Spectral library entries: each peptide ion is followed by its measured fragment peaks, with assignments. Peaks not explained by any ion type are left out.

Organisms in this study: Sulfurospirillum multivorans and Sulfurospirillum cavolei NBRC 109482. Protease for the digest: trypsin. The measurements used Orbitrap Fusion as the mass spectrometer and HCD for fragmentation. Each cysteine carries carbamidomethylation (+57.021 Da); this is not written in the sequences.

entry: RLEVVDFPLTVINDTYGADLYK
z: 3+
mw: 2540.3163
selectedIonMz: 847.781
120.081	20 "immonium F";
129.102	5 "y1-H2O";
130.086	3 "y1-NH3";
136.076	6 "immonium Y";
147.113	7 "y1";
173.128	6 "internal-TV-CO";
183.149	7 "internal-PL-CO";
185.165	3 "internal-VI-CO";
201.123	5 "internal-TV";
211.144	6 "internal-PL";
213.160	2 "internal-VI";
228.134	3 "internal-IN";
230.077	3 "internal-ND";
294.181	43 "internal-PLT-H2O";
310.176	9 "y2";
312.192	8 "internal-PLT";
343.161	3 "internal-IND";
407.156	3 "internal-YGAD";
423.260	7 "y3";
430.237	6 "b7^2";
478.764	14 "b8^2";
498.304	5 "b4";
535.306	3 "b9^2";
538.288	9 "y4";
576.825	20 "b10-H2O^2";
585.830	11 "b10^2";
597.372	7 "b5";
609.326	5 "y5";
626.359	10 "b11-H2O^2";
666.347	20 "y6";
712.400	47 "b6";
829.410	15 "y7";
831.473	2 "a7";
859.468	100 "b7";
930.458	15 "y8";
1041.611	4 "a9";
1045.484	16 "y9";
1069.605	16 "b9";
1141.519	3 "y10-H2O";
1142.505	5 "y10-NH3";
1152.642	26 "b10-H2O";
1159.528	39 "y10";
1170.653	11 "b10";
1241.727	6 "a11";
1255.589	4 "y11-NH3";
1269.722	16 "b11";
1272.612	23 "y11";
1371.681	6 "y12";
1382.807	3 "b12";
1472.729	5 "y13"
Posterior probability: 99%

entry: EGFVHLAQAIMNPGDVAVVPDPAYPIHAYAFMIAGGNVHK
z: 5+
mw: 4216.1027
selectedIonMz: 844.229
104.053	11 "immonium M";
110.071	21 "immonium H";
120.081	20 "immonium F";
129.102	16 "y1-H2O";
136.076	25 "immonium Y";
147.113	12 "y1";
169.097	13 "internal-PA";
171.113	21 "internal-VA";
185.092	13 "internal-PD-CO";
209.103	22 "internal-HA";
213.087	46 "internal-PD";
246.091	12 "internal-MN";
270.108	82 "internal-PGD";
270.181	18 "internal-VAV";
284.171	22 "y2";
332.160	14 "internal-PAY";
369.177	27 "internal-PGDV";
381.177	21 "internal-PDPA";
384.151	23 "internal-NPGD";
440.214	29 "internal-PGDVA";
477.245	17 "b9^2";
539.283	34 "internal-PGDVAV";
544.240	23 "internal-PDPAY";
554.305	14 "y5";
570.268	12 "b5";
611.326	51 "y6";
682.364	66 "y7";
686.353	29 "y19^3";
754.389	17 "b7";
757.047	12 "y21^3";
757.381	20 "y21^3+i";
790.878	13 "b15^2";
795.448	34 "y8";
840.415	11 "b16^2";
863.449	48 "y16^2";
882.448	24 "b8";
926.488	16 "y9";
935.475	18 "b9-H2O";
944.982	16 "y17^2";
953.484	66 "b9";
980.503	11 "y18^2";
1029.026	100 "y19^2";
1048.561	11 "b10-H2O";
1066.569	56 "b10";
1073.556	16 "y10";
1135.065	95 "y21^2";
1144.594	12 "y11";
1184.600	20 "y22^2";
1197.611	28 "b11";
1307.656	12 "y12";
1311.651	40 "b12";
1378.693	13 "y13";
1725.889	13 "y16"
Posterior probability: 99%

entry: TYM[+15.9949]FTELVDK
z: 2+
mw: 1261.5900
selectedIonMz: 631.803
120.081	26 "immonium F";
129.102	60 "y1-H2O";
130.086	25 "y1-NH3";
136.076	61 "immonium Y";
147.113	45 "y1";
237.123	100 "a2";
247.107	7 "b2-H2O";
262.140	17 "y2";
265.118	22 "b2";
361.208	10 "y3";
412.154	9 "b3";
474.292	11 "y4";
599.804	8 "parent-CH4SO^2";
603.336	10 "y5";
704.382	23 "y6";
851.452	41 "y7";
934.489	32 "y8-CH4SO";
998.487	35 "y8"
Posterior probability: 99%